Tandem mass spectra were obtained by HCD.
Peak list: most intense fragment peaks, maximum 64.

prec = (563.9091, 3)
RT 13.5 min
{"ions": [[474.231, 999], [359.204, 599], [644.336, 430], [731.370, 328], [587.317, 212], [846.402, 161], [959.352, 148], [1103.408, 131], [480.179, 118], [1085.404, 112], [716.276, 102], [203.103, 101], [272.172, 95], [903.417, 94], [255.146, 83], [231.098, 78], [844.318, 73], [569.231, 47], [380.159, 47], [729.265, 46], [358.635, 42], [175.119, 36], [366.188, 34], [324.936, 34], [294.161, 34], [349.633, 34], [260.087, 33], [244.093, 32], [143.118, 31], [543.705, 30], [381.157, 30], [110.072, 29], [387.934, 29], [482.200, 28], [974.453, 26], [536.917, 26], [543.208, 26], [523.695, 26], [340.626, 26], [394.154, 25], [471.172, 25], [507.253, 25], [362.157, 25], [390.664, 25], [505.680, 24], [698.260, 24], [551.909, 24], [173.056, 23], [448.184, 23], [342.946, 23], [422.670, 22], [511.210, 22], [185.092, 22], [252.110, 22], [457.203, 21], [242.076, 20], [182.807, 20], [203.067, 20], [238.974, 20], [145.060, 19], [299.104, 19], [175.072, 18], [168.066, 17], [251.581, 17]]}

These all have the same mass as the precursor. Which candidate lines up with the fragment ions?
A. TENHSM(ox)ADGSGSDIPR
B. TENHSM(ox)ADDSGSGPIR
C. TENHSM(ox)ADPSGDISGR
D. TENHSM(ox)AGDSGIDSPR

The peptide is TENHSM(ox)AGDSGIDSPR (D). Number of matched b and y ions: 19 for A, 9 for B, 10 for C and 23 for D.

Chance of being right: 99%
Ion assignments: {"H immonium": 110.07, "internal-SG": 145.06, "internal-GD": 173.06, "internal-DS-CO": 175.07, "y1": 175.12, "internal-SP": 185.09, "internal-DS": 203.07, "a2": 203.10, "b2": 231.10, "internal-GDS-H2O": 242.08, "internal-EN": 244.09, "internal-NH": 252.11, "y2-NH3": 255.15, "internal-GDS": 260.09, "y2": 272.17, "y5^2": 294.16, "b6-H2O^2": 349.63, "b6^2": 358.64, "y3": 359.20, "y7^2": 366.19, "b7^2": 394.15, "b8^2": 422.67, "y4-NH3": 457.20, "b9-H2O^2": 471.17, "y4": 474.23, "b9^2": 480.18, "b4": 482.20, "b10^2": 523.70, "b5": 569.23, "y5": 587.32, "y6": 644.34, "b6-H2O": 698.26, "y7": 731.37, "b8": 844.32, "y8": 846.40, "y9": 903.42, "b9": 959.35, "y10": 974.45, "b11-H2O": 1085.40, "b11": 1103.41}